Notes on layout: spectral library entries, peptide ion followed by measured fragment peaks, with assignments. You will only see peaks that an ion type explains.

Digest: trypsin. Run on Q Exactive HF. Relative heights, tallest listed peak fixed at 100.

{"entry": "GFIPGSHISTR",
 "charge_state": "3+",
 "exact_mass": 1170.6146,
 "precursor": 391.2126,
 "mass_to_charge": [155.082,175.119,177.102,205.098,225.098,307.176,350.692,363.199,427.728,476.284,613.342,700.373,757.394],
 "height": [12,27,100,60,15,57,20,84,89,96,21,19,82],
 "ann": ["internal-PG","y1","a2","b2","internal-SH","y5++","y6++","y3","y8++","y4","y5","y6","y7"]}
Confidence: 99%

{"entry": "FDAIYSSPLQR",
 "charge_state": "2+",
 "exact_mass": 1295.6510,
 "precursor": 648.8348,
 "mass_to_charge": [175.119,235.107,263.102,286.152,334.139,513.315,600.347,687.375,850.442,963.517,1034.563],
 "height": [11,21,100,7,66,12,25,48,91,9,9],
 "ann": ["y1","a2","b2","y2-NH3","b3","y4","y5","y6","y7","y8","y9"]}
Confidence: 99%

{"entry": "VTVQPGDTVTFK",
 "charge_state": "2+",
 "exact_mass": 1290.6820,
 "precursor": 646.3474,
 "mass_to_charge": [173.128,183.112,200.139,201.123,221.128,228.134,249.122,270.108,282.180,294.180,300.190,311.169,329.181,371.155,395.228,410.240,428.250,432.725,470.224,487.750,494.297,571.271,595.343,710.372,767.391,846.434,864.443,974.489,975.477,992.503,1091.571,1192.612],
 "height": [29,25,2,37,2,22,1,13,31,7,2,1,8,7,20,1,3,8,7,12,5,7,11,2,9,5,100,5,20,3,5,2],
 "ann": ["a2","b2-H2O","internal-VQ-CO","b2","internal-TF-CO","internal-VQ","internal-TF","internal-PGD","b3-H2O","y2","b3","internal-TVQ-H2O","internal-TVQ","internal-PGDT","y3","b4-H2O","b4","y8++","internal-PGDTV","y9-H2O++","y4","internal-PGDTVT","y5","y6","y7","y8-H2O","y8","y9-H2O","y9-NH3","y9","y10","y11"]}
Confidence: 99%